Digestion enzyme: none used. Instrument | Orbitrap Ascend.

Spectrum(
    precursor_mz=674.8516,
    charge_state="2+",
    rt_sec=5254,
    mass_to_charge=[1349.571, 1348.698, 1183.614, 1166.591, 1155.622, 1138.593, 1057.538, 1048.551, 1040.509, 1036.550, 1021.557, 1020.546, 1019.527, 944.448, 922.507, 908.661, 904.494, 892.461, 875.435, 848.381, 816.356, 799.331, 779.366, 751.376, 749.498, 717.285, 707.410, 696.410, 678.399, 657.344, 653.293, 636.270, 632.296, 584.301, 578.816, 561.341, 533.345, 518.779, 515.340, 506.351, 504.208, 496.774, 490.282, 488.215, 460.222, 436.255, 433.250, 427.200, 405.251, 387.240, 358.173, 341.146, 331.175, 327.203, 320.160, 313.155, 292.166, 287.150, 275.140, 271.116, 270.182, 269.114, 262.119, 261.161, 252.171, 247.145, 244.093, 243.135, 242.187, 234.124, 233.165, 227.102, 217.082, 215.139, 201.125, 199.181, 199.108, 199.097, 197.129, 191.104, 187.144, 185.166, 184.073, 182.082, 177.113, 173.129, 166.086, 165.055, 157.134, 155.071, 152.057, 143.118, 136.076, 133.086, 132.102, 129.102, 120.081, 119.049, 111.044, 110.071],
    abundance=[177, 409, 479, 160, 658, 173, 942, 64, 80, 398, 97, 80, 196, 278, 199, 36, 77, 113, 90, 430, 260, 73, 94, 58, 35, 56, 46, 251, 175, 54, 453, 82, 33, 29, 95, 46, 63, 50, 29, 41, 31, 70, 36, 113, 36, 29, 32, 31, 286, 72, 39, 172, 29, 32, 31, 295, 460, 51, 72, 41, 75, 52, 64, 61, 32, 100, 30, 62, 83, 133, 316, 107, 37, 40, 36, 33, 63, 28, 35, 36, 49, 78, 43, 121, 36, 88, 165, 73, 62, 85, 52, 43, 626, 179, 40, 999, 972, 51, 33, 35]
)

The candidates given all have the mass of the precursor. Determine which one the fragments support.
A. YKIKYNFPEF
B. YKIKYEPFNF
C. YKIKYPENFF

Option C: YKIKYPENFF. Matched ions (b and y): 10 for A, 12 for B and 15 for C.

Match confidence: very high
Peak identities: 120.081 immonium F | 1057.538 y8 | 1155.622 a9 | 136.076 immonium Y | 1183.614 b9 | 292.166 b2 | 653.293 y5 | 1348.698 p | 1036.550 b8 | 313.155 y2 | 405.251 b3 | 944.448 y7 | 816.356 y6 | 696.410 b5 | 922.507 b7 | 1019.527 b8-NH3 | 678.399 b5-H2O | 341.146 internal PEN | 166.086 y1 | 1166.591 b9-NH3 | 234.124 internal NF-CO | 488.215 internal PENF | 227.102 internal PE | 242.187 internal KI | 636.270 y5-NH3 | 1040.509 y8-NH3 | 904.494 b7-H2O | 799.331 y6-NH3 | 387.240 b3-H2O | 275.140 b2-NH3 | 262.119 internal NF | 199.108 internal PE-CO | 533.345 b4 | 518.779 b8^2 | 427.200 y3 | 504.208 internal YPEN | 244.093 internal EN | 515.340 b4-H2O